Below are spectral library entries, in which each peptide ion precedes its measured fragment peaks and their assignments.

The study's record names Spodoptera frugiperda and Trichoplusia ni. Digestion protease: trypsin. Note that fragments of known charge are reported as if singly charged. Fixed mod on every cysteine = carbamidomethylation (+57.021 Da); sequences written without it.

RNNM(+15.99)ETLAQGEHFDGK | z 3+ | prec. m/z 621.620
110.072 90 immonium H
129.102 64 y1-H2O
130.086 27 y1-NH3
136.076 21
147.113 39 y1
156.077 87
157.061 15
157.134 51
175.072 11
175.119 25
179.082 100
185.129 43
196.060 12
204.134 31 y2
213.087 14
223.108 27
234.145 12
259.075 16
277.084 15
278.150 17
284.197 12
324.129 15 internal-GEH
360.236 10
362.204 10
381.663 12 b6(2+)
385.194 10 b3
391.125 53 internal-NM(+15.99)E
409.135 17
433.242 10
466.232 18 y4
532.226 27 b4
562.282 14
580.808 10
584.305 50
603.291 20 y5
661.270 18 b5
661.278 12
698.325 14 b6-CH4SO
712.398 12
716.310 12
734.328 75 a6
740.369 15
744.305 32 b6-H2O
759.394 12
762.319 32 b6
789.353 25 y7
827.426 15
833.399 33
853.453 14
861.386 10
875.406 16 b7
900.386 21 y8-NH3
945.456 15
953.409 10
958.466 22
980.478 11
988.446 19 y9
992.532 10
1016.516 10
1057.536 26
1059.557 23
1087.554 23
1144.548 19
1243.607 14
Assignment confidence: 99%

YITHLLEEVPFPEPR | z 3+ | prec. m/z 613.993
110.071 11 immonium H
120.081 11 immonium F
129.102 5
136.075 17 immonium Y
141.102 11
147.113 3
157.133 11
159.091 4
175.119 10 y1
183.113 3
185.128 3
187.086 3
187.144 3 internal-IT-CO
199.107 4 internal-PE-CO
201.123 4
212.139 5
215.138 3 internal-IT
217.133 49 internal-PF-CO
218.132 4
227.102 8 internal-PE
239.113 8 internal-TH
241.081 4 internal-EE-H2O
245.128 18 internal-PF
249.159 10 a2
249.637 9 y4(2+)
251.150 6 internal-HL
255.144 21 y2-NH3
259.092 8 internal-EE
272.171 82 y2
277.154 2 b2
298.140 3
333.178 6
352.197 15 internal-ITH
465.281 7 internal-ITHL
471.224 3 internal-PFPE
481.240 6 y4-NH3
487.266 6 a4
493.277 4 internal-HLLE
497.250 3 b4-H2O
498.266 83 y4
515.260 14 b4
594.323 6
600.350 11 a5
622.319 4
628.344 23 b5
645.334 18 y5
713.434 5 a6
723.363 7
725.360 3 y6-NH3
741.432 8 b6
742.386 100 y6
757.387 3
836.448 3
838.420 2
842.473 3 a7
870.471 20 b7
886.426 5
927.419 3
971.515 5 a8
981.502 3 b8-H2O
999.512 29 b8
1056.526 4
1098.579 5 b9
1282.623 11
Assignment confidence: 99%

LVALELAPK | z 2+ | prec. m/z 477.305
110.072 3
120.081 26
128.071 3
129.102 22 y1-H2O
130.086 12 y1-NH3
136.076 4
141.102 28
147.113 25 y1
155.082 26
157.134 21
158.092 4
169.097 29
169.134 3
173.092 84
175.119 8
183.149 3
185.129 16
185.165 8 a2
186.091 4
186.123 3
197.129 3
199.181 4
201.087 74
211.144 2
213.087 3
213.160 10 b2
218.150 9
226.155 16 y2-H2O
227.176 10
244.166 100 y2
253.191 4
268.166 5
272.124 24
284.197 4 b3
298.212 40
304.129 5
305.161 3
311.171 2
314.173 3 internal-ALE
322.139 4
326.244 14
357.250 19
365.218 9
369.286 11 a4
385.210 4
397.281 35 b4
409.246 5
411.293 3
414.272 4
456.320 7
461.240 3
510.365 3
512.293 3
540.248 3
569.402 12
599.319 3
658.377 3
682.485 6
686.350 9
753.523 11
771.462 3
785.419 7
856.457 10
953.504 4
Assignment confidence: 90%

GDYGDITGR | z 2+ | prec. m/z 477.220
112.087 1 immonium R-NH3
115.087 1
119.049 3
120.081 1
127.050 14
129.102 1
136.076 100 immonium Y
145.061 4 a2
147.044 2
148.076 1
158.092 4 y1-NH3
173.056 6 b2
175.119 9 y1
181.060 1
193.097 3 internal-YG-CO
201.123 2
215.114 3 y2-NH3
215.139 1 internal-IT
221.092 4 internal-YG
232.140 6 y2
233.092 1
251.102 6
261.086 1
286.139 1 internal-GDI
290.114 3
302.113 3
316.161 6 y3-NH3
318.108 2 b3-H2O
333.187 18 y3
336.118 8 b3
347.134 2
375.129 1 b4-H2O
387.186 2 internal-GDIT
402.244 1
421.209 1
429.245 1 y4-NH3
446.272 33 y4
561.299 19 y5
600.310 1 y6-H2O
601.298 1 y6-NH3
618.320 55 y6
690.356 2
764.360 1 y7-NH3
781.383 12 y7
Assignment confidence: 99%